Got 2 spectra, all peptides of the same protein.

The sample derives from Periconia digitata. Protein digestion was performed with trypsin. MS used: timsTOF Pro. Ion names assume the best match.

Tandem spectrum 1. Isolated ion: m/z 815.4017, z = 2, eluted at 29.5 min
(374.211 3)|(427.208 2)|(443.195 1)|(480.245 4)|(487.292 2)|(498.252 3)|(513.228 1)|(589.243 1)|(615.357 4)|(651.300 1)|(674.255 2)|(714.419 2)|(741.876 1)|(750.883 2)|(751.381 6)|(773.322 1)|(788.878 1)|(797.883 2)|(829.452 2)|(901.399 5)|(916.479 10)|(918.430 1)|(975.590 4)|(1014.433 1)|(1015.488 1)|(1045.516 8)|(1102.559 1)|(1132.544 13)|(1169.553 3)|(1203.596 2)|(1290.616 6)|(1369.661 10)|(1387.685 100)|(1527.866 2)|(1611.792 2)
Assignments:
y3: 374.211
b4: 427.208
b5-H2O: 480.245
y4: 487.292
b5: 498.252
y5: 615.357
y6: 714.419
y14-H2O^2: 741.876
y14^2: 750.883
y7: 829.452
y8: 916.479
y9: 1045.516
y10: 1132.544
y11: 1203.596
y12: 1290.616
y13-H2O: 1369.661
y13: 1387.685
Assignment: [Acetyl]-SLPSASESDVQLAQR
Estimated confidence: 99%

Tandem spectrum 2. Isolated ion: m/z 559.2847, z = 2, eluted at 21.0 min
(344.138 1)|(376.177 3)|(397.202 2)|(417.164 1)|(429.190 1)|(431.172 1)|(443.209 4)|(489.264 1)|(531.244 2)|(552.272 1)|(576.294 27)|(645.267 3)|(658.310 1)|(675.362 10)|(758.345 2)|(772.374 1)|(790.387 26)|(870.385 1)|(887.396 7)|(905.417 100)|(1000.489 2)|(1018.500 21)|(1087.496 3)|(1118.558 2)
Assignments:
y3: 376.177
b4: 443.209
y4: 489.264
y5: 576.294
y6: 675.362
y7-H2O: 772.374
y7: 790.387
y8-H2O: 887.396
y8: 905.417
y9-H2O: 1000.489
y9: 1018.500
Assignment: VLDDVSLDNK
Estimated confidence: 99%

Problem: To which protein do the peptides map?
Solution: Arginine N-methyltransferase 2 (PDIGIT_LOCUS12539, A0A9W4XVI1).

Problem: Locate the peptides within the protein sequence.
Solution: SLPSASESDVQLAQR (2-16), VLDDVSLDNK (173-182).

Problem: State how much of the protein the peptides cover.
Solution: In residues: 25 of 399, or 6%.